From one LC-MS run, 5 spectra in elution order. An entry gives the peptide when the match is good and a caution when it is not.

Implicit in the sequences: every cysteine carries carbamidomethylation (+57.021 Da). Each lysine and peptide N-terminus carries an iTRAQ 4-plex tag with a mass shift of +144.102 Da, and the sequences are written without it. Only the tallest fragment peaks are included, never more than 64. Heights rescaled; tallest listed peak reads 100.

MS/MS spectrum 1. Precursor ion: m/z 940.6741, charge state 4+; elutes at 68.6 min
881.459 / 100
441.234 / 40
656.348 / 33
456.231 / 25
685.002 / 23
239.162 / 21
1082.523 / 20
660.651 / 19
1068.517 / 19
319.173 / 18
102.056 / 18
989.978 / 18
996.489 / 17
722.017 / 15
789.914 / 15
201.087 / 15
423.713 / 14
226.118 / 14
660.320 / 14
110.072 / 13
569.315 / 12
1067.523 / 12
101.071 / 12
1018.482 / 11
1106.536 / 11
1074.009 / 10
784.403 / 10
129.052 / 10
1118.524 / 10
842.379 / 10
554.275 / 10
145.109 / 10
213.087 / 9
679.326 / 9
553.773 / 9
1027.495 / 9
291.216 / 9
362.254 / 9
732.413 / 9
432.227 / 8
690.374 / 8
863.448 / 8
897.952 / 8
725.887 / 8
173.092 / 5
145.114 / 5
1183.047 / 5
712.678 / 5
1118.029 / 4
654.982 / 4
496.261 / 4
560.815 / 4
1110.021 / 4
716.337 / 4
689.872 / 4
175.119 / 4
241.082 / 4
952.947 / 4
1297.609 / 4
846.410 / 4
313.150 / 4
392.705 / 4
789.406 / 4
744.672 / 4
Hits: {"DAKEMQDKAESES[+79.9663]DGQ[+0.9840]AEETADPQSLHSGR": "low", "DAKEMQDKAESES[+79.9663]DGQAEETADPQSLHSGR with an M+1 precursor": "very low"}
The 1 Da shift has two readings: isotope or deamidation.
Taxon: Mus musculus
Peak assignments (best match):
881.459 / 100 "y8"
441.234 / 40 "y8^2"
656.348 / 33 "y6"
456.231 / 25 "y4"
685.002 / 23 "n/a"
239.162 / 21 "n/a"
1082.523 / 20 "n/a"
660.651 / 19 "n/a"
1068.517 / 19 "n/a"
319.173 / 18 "y3"
102.056 / 18 "E immonium"
989.978 / 18 "b14-H3PO4^2"
996.489 / 17 "y9"
722.017 / 15 "n/a"
789.914 / 15 "b10^2"
201.087 / 15 "internal AE"
423.713 / 14 "b5-NH3^2"
226.118 / 14 "internal PQ"
660.320 / 14 "n/a"
110.072 / 13 "H immonium"
569.315 / 12 "y5"
1067.523 / 12 "y10"
101.071 / 12 "Q immonium"
1018.482 / 11 "b15-H3PO4^2"
1106.536 / 11 "b7"
1074.009 / 10 "n/a"
784.403 / 10 "y7"
129.052 / 10 "n/a"
1118.524 / 10 "b17-H3PO4^2"
842.379 / 10 "y16^2"
554.275 / 10 "b7^2+i"
145.109 / 10 "cleaved tag"
213.087 / 9 "internal DP"
679.326 / 9 "n/a"
553.773 / 9 "b7^2"
1027.495 / 9 "n/a"
291.216 / 9 "n/a"
362.254 / 9 "n/a"
732.413 / 9 "b4"
432.227 / 8 "b5^2"
690.374 / 8 "n/a"
863.448 / 8 "b5"
897.952 / 8 "b12^2"
725.887 / 8 "n/a"
173.092 / 5 "internal TA"
145.114 / 5 "n/a"
1183.047 / 5 "b18-H3PO4^2"
712.678 / 5 "n/a"
1118.029 / 4 "n/a"
654.982 / 4 "n/a"
496.261 / 4 "b6^2"
560.815 / 4 "n/a"
1110.021 / 4 "n/a"
716.337 / 4 "n/a"
689.872 / 4 "b8^2"
175.119 / 4 "y1"
241.082 / 4 "n/a"
952.947 / 4 "n/a"
1297.609 / 4 "y12"
846.410 / 4 "n/a"
313.150 / 4 "internal PQS"
392.705 / 4 "y7^2"
789.406 / 4 "n/a"
744.672 / 4 "n/a"

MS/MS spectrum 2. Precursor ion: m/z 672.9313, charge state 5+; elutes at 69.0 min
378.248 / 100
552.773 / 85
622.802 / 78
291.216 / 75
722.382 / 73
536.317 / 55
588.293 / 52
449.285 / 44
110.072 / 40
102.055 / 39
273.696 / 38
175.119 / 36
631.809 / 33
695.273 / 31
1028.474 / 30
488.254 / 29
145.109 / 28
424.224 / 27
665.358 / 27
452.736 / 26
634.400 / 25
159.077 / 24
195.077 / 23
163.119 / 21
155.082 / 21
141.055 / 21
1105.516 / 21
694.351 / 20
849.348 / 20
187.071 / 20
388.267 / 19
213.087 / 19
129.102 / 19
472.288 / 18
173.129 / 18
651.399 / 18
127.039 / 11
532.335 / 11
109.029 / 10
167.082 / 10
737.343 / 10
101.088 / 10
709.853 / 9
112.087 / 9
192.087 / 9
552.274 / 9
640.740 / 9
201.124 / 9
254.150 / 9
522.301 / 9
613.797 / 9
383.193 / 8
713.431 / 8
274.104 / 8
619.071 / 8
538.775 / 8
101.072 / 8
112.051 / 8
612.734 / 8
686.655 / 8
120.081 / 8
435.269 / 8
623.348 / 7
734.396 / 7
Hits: {"KDEGEGAEASVGAGDHQEPGVETVGESASK with an M+1 precursor": "very high"}
Modified residues: only the fixed ones | Monoisotopic mass: 3358.6126 Da | Taxon: Mus musculus
Peak assignments:
378.248 / 100 "y2"
552.773 / 85 "b8^2"
622.802 / 78 "b10-H2O^2"
291.216 / 75 "y1"
722.382 / 73 "y6"
536.317 / 55 "y4"
588.293 / 52 "b9^2"
449.285 / 44 "y3"
110.072 / 40 "H immonium"
102.055 / 39 "E immonium"
273.696 / 38 "n/a"
175.119 / 36 "n/a"
631.809 / 33 "b10^2"
695.273 / 31 "n/a"
1028.474 / 30 "b18^2"
488.254 / 29 "b7^2"
145.109 / 28 "cleaved tag"
424.224 / 27 "b5^2"
665.358 / 27 "y5"
452.736 / 26 "b6^2"
634.400 / 25 "n/a"
159.077 / 24 "internal AS"
195.077 / 23 "n/a"
163.119 / 21 "n/a"
155.082 / 21 "internal PG"
141.055 / 21 "n/a"
1105.516 / 21 "b20^2"
694.351 / 20 "n/a"
849.348 / 20 "n/a"
187.071 / 20 "internal EG"
388.267 / 19 "n/a"
213.087 / 19 "n/a"
129.102 / 19 "n/a"
472.288 / 18 "n/a"
173.129 / 18 "internal TV-CO"
651.399 / 18 "n/a"
127.039 / 11 "n/a"
532.335 / 11 "b2"
109.029 / 10 "n/a"
167.082 / 10 "n/a"
737.343 / 10 "b20^3"
101.088 / 10 "n/a"
709.853 / 9 "b12^2"
112.087 / 9 "n/a"
192.087 / 9 "n/a"
552.274 / 9 "n/a"
640.740 / 9 "n/a"
201.124 / 9 "internal TV"
254.150 / 9 "internal PGV"
522.301 / 9 "n/a"
613.797 / 9 "n/a"
383.193 / 8 "internal EPGV"
713.431 / 8 "n/a"
274.104 / 8 "internal GES"
619.071 / 8 "n/a"
538.775 / 8 "n/a"
101.072 / 8 "Q immonium"
112.051 / 8 "n/a"
612.734 / 8 "n/a"
686.655 / 8 "n/a"
120.081 / 8 "n/a"
435.269 / 8 "n/a"
623.348 / 7 "n/a"
734.396 / 7 "n/a"

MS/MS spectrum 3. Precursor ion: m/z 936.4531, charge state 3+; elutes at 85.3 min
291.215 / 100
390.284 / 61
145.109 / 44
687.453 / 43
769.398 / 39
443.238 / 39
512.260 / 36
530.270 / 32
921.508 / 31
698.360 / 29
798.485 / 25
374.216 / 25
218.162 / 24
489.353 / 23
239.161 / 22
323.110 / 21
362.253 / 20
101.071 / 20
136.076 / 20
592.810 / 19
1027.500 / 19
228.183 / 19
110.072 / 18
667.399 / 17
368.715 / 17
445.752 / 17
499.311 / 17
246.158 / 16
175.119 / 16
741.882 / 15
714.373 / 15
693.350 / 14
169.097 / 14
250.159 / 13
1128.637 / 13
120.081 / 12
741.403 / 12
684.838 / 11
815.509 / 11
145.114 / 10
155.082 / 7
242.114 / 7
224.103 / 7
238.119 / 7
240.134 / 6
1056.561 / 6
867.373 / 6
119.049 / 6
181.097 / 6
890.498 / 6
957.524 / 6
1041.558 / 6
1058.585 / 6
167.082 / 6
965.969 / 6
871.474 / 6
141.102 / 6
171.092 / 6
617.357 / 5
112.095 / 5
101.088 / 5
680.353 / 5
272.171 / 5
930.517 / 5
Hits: {"TQS[+79.9663]SPAAPGSMKS[+79.9663]PTDQPTVVK with an M+1 precursor": "low", "TQSS[+79.9663]PAAPGSMKS[+79.9663]PTDQPTVVK with an M+1 precursor": "very low", "TQS[+79.9663]SPAAPGS[+79.9663]MKSPTDQPTVVK with an M+1 precursor": "very low", "TQSS[+79.9663]PAAPGS[+79.9663]MKSPTDQPTVVK with an M+1 precursor": "very low"}
These differ only in where the modification sits.
Taxon: Mus musculus
Peak assignments (best match):
291.215 / 100 "y1"
390.284 / 61 "y2"
145.109 / 44 "cleaved tag"
687.453 / 43 "y5"
769.398 / 39 "b7-H3PO4"
443.238 / 39 "b3-H3PO4"
512.260 / 36 "n/a"
530.270 / 32 "b4-H3PO4"
921.508 / 31 "y15-H3PO4^2"
698.360 / 29 "b6-H3PO4"
798.485 / 25 "y6-NH3"
374.216 / 25 "b2"
218.162 / 24 "a1"
489.353 / 23 "y3"
239.161 / 22 "n/a"
323.110 / 21 "n/a"
362.253 / 20 "n/a"
101.071 / 20 "Q immonium"
136.076 / 20 "n/a"
592.810 / 19 "n/a"
1027.500 / 19 "n/a"
228.183 / 19 "n/a"
110.072 / 18 "n/a"
667.399 / 17 "n/a"
368.715 / 17 "n/a"
445.752 / 17 "n/a"
499.311 / 17 "n/a"
246.158 / 16 "b1"
175.119 / 16 "n/a"
741.882 / 15 "n/a"
714.373 / 15 "n/a"
693.350 / 14 "n/a"
169.097 / 14 "internal PA"
250.159 / 13 "n/a"
1128.637 / 13 "y9"
120.081 / 12 "n/a"
741.403 / 12 "n/a"
684.838 / 11 "n/a"
815.509 / 11 "y6"
145.114 / 10 "n/a"
155.082 / 7 "internal PG"
242.114 / 7 "internal PGS"
224.103 / 7 "internal PGS-H2O"
238.119 / 7 "n/a"
240.134 / 6 "internal PAA"
1056.561 / 6 "n/a"
867.373 / 6 "b7"
119.049 / 6 "n/a"
181.097 / 6 "n/a"
890.498 / 6 "n/a"
957.524 / 6 "n/a"
1041.558 / 6 "n/a"
1058.585 / 6 "n/a"
167.082 / 6 "n/a"
965.969 / 6 "n/a"
871.474 / 6 "n/a"
141.102 / 6 "internal PA-CO"
171.092 / 6 "n/a"
617.357 / 5 "n/a"
112.095 / 5 "n/a"
101.088 / 5 "n/a"
680.353 / 5 "n/a"
272.171 / 5 "n/a"
930.517 / 5 "n/a"

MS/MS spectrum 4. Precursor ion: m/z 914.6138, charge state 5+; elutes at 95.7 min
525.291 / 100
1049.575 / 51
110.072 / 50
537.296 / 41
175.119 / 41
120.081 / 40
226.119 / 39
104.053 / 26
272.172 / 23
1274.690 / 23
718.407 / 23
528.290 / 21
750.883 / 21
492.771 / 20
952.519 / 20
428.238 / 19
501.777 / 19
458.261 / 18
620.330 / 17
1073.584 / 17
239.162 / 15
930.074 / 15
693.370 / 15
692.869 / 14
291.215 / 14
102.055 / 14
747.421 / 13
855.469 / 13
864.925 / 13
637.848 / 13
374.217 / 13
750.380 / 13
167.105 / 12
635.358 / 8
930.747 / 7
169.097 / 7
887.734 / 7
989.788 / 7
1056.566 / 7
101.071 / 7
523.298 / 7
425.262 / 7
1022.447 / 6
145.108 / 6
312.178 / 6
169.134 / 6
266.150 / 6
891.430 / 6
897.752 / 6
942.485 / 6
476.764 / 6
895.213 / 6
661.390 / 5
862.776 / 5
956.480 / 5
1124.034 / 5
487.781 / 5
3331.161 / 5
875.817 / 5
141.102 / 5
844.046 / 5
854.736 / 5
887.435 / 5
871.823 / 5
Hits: {"GSGEKPASAPVDDTES[+79.9663]LHS[+79.9663]QGEEEFEMPQPPHGHVLHR with an M+2 precursor": "low", "GSGEKPASAPVDDT[+79.9663]ESLHS[+79.9663]QGEEEFEMPQPPHGHVLHR with an M+2 precursor": "very low"}
These differ only in where the modification sits.
Peak assignments (best match):
525.291 / 100 "y9^2"
1049.575 / 51 "y9"
110.072 / 50 "H immonium"
537.296 / 41 "b9^2"
175.119 / 41 "y1"
120.081 / 40 "F immonium"
226.119 / 39 "internal PQ"
104.053 / 26 "M immonium"
272.172 / 23 "n/a"
1274.690 / 23 "y11"
718.407 / 23 "y6"
528.290 / 21 "b9-H2O^2"
750.883 / 21 "b13^2+i"
492.771 / 20 "b8-H2O^2"
952.519 / 20 "y8"
428.238 / 19 "y7^2"
501.777 / 19 "b8^2"
458.261 / 18 "b7^2"
620.330 / 17 "n/a"
1073.584 / 17 "b9"
239.162 / 15 "n/a"
930.074 / 15 "n/a"
693.370 / 15 "b12^2+i"
692.869 / 14 "b12^2"
291.215 / 14 "n/a"
102.055 / 14 "E immonium"
747.421 / 13 "b5"
855.469 / 13 "y7"
864.925 / 13 "n/a"
637.848 / 13 "y11^2"
374.217 / 13 "b5^2"
750.380 / 13 "b13^2"
167.105 / 12 "n/a"
635.358 / 8 "b11^2"
930.747 / 7 "n/a"
169.097 / 7 "internal PA"
887.734 / 7 "n/a"
989.788 / 7 "n/a"
1056.566 / 7 "b9-NH3"
101.071 / 7 "Q immonium"
523.298 / 7 "n/a"
425.262 / 7 "y3"
1022.447 / 6 "n/a"
145.108 / 6 "cleaved tag"
312.178 / 6 "y2"
169.134 / 6 "n/a"
266.150 / 6 "n/a"
891.430 / 6 "n/a"
897.752 / 6 "n/a"
942.485 / 6 "n/a"
476.764 / 6 "y8^2"
895.213 / 6 "n/a"
661.390 / 5 "y5"
862.776 / 5 "n/a"
956.480 / 5 "b17-H3PO4^2"
1124.034 / 5 "n/a"
487.781 / 5 "n/a"
3331.161 / 5 "n/a"
875.817 / 5 "n/a"
141.102 / 5 "internal PA-CO"
844.046 / 5 "n/a"
854.736 / 5 "n/a"
887.435 / 5 "n/a"
871.823 / 5 "n/a"

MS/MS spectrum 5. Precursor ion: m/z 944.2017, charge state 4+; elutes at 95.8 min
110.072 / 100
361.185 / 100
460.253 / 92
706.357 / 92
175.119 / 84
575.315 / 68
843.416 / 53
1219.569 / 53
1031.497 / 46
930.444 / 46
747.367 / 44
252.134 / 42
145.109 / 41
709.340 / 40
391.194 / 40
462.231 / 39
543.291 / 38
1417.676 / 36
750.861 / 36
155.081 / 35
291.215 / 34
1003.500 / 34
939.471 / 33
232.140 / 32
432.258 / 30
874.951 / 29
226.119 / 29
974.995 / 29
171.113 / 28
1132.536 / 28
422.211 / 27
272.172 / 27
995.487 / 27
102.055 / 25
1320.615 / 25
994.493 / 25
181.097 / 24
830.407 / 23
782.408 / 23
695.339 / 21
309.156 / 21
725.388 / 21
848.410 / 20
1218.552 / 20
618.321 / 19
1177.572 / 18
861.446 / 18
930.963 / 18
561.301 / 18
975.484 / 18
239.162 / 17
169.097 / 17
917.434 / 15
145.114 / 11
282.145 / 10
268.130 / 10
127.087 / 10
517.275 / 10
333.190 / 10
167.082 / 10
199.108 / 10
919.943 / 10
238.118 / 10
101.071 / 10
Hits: {"SEVTGETSLEKNGQEAGPAT[+79.9663]PTSTTSHMLASER with an M+2 precursor": "very high"}
Modified residues: phosphorylation on T20 | Monoisotopic mass: 3770.7550 Da
Peak assignments:
110.072 / 100 "H immonium"
361.185 / 100 "b2"
460.253 / 92 "b3"
706.357 / 92 "y6"
175.119 / 84 "y1"
575.315 / 68 "y5"
843.416 / 53 "y7"
1219.569 / 53 "y11"
1031.497 / 46 "y9"
930.444 / 46 "y8"
747.367 / 44 "b6"
252.134 / 42 "n/a"
145.109 / 41 "cleaved tag"
709.340 / 40 "y13^2"
391.194 / 40 "y3"
462.231 / 39 "y4"
543.291 / 38 "b4-H2O"
1417.676 / 36 "y13"
750.861 / 36 "y14-H3PO4^2"
155.081 / 35 "internal GP"
291.215 / 34 "n/a"
1003.500 / 34 "b17^2"
939.471 / 33 "b15^2"
232.140 / 32 "b1"
432.258 / 30 "a3"
874.951 / 29 "b14^2"
226.119 / 29 "internal AGP"
974.995 / 29 "b16^2"
171.113 / 28 "internal PT-CO"
1132.536 / 28 "y10"
422.211 / 27 "y7^2"
272.172 / 27 "n/a"
995.487 / 27 "n/a"
102.055 / 25 "E immonium"
1320.615 / 25 "y12"
994.493 / 25 "b17-H2O^2"
181.097 / 24 "internal PT-H2O"
830.407 / 23 "b7-H2O"
782.408 / 23 "b12^2"
695.339 / 21 "n/a"
309.156 / 21 "n/a"
725.388 / 21 "b11^2"
848.410 / 20 "b7"
1218.552 / 20 "n/a"
618.321 / 19 "b5"
1177.572 / 18 "b10"
861.446 / 18 "n/a"
930.963 / 18 "b15-NH3^2"
561.301 / 18 "b4"
975.484 / 18 "n/a"
239.162 / 17 "n/a"
169.097 / 17 "internal PA"
917.434 / 15 "b8-H2O"
145.114 / 11 "n/a"
282.145 / 10 "n/a"
268.130 / 10 "n/a"
127.087 / 10 "internal GP-CO"
517.275 / 10 "n/a"
333.190 / 10 "a2"
167.082 / 10 "n/a"
199.108 / 10 "internal PT"
919.943 / 10 "n/a"
238.118 / 10 "n/a"
101.071 / 10 "Q immonium"

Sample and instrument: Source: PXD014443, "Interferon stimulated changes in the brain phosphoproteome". Sample from Mus musculus. Experimental condition: material: primary astrocytes; extract: singly phosphorylated peptides; fraction: 2. Protease: trypsin. The instrument used was Q Exactive.